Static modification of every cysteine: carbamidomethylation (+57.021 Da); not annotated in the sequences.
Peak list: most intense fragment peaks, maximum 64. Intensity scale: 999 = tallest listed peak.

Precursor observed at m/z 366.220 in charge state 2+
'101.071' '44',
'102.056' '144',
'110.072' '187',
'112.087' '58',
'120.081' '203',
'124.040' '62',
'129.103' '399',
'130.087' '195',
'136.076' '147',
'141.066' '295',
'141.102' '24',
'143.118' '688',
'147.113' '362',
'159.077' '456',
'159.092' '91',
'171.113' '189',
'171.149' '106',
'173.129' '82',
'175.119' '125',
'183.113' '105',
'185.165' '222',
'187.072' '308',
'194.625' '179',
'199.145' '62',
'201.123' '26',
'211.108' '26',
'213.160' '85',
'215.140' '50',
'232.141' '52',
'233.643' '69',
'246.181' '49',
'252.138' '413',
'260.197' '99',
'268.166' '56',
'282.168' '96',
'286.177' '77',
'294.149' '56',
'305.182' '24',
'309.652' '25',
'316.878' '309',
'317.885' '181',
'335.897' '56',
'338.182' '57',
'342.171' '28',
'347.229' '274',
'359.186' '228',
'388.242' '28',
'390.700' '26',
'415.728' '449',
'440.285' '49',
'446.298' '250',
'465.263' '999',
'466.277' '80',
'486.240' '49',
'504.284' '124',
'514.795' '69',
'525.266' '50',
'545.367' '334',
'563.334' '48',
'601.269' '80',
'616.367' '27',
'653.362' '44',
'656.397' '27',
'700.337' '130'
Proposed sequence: GEVVSIK
ID confidence: very likely, 95%
Modified residues: none
Monoisotopic mass: 730.4225 Da
Cleavages seen: 5 of 6
Measured neutral mass: 730.425 Da
Stretches of unproven order: G1-E2
Fragment matches: y1 147.11 | y2 260.20 | y3 347.23 | y4 446.30 | y5 545.37 | b2 187.07 | y1-18 129.10 | y1-17 130.09 | y4-17^2 215.14 | y6-18 656.40 | a2 159.08 | int(VVS-18) 268.17 | int(VVS) 286.18 | E immonium 102.06

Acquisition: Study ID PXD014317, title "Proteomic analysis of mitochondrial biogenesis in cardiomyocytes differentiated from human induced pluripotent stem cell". Species listed for the study: Homo sapiens and Mus musculus. Experimental condition: material: iPSC-derived cardiomyocytes; time: day 39 of differentiation; extract: mitochondria-enriched protein extract. The digesting enzyme was trypsin. MS used: Q Exactive.